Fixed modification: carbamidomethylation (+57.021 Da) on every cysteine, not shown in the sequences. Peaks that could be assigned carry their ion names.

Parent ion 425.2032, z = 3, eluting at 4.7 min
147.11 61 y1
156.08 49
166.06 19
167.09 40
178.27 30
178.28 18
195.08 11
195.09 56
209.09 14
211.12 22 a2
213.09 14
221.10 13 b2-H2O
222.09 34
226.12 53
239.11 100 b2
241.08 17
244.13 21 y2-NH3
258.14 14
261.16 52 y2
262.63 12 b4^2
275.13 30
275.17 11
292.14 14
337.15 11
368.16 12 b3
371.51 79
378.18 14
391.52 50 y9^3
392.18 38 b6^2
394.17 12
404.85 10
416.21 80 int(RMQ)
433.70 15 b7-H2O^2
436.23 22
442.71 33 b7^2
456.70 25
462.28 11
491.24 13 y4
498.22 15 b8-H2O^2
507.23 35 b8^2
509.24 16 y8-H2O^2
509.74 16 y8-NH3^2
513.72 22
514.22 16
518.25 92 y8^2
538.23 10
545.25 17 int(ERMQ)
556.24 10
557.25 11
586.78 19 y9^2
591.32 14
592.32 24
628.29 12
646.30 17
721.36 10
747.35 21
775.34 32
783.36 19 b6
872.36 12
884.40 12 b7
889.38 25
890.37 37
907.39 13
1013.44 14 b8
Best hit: THERMQTENK
ID confidence: near certain
Chemical formula: C50H84N18O19S | Order not fixed by the main ion series: M5-Q6

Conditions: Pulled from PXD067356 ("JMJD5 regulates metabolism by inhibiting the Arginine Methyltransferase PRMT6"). Organisms in this study: Homo sapiens and Mus musculus. Recorded for this sample: genotype: JMJD5 catalytically dead mutant. Digestion was done with trypsin. These are HCD spectra acquired on Orbitrap Fusion Lumos.